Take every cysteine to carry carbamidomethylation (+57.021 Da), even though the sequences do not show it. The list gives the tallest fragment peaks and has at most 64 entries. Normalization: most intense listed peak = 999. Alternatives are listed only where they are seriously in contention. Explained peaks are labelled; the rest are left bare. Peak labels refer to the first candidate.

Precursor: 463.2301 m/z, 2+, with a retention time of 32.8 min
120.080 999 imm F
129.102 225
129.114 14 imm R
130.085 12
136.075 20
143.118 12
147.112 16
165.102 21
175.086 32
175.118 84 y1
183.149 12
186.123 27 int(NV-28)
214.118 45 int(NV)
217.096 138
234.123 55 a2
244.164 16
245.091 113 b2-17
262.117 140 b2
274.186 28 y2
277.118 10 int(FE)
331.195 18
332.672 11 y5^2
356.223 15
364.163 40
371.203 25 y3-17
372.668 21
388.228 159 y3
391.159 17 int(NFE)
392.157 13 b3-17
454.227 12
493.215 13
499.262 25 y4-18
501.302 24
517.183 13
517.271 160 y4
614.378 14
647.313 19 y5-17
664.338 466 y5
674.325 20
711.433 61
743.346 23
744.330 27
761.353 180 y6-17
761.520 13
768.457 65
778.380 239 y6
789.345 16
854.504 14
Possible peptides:
  FNFENVR - 0.99
Chemical formula: C42H60N12O12 | Theoretical neutral mass: 924.4454 Da | Precursor mass error: +0.3 ppm | Explained intensity: 76% | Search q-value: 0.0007 | From protein: Cns1/TTC4 wheel domain-containing protein (ttc-4, Q09974) | Residues: 350-356 | Organism: Caenorhabditis elegans | Precursor neutral mass: 924.446 Da | Residues the ladder does not order: none

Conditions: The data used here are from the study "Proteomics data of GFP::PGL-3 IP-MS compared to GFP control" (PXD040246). In terms of species, the sample is from Caenorhabditis elegans. Conditions of this sample: material: embryos; treatment: heat stress (26 °C); extract: GFP-Trap immunoprecipitation. Protease used: trypsin. Note that the data were acquired on Orbitrap Exploris 480 with HCD fragmentation.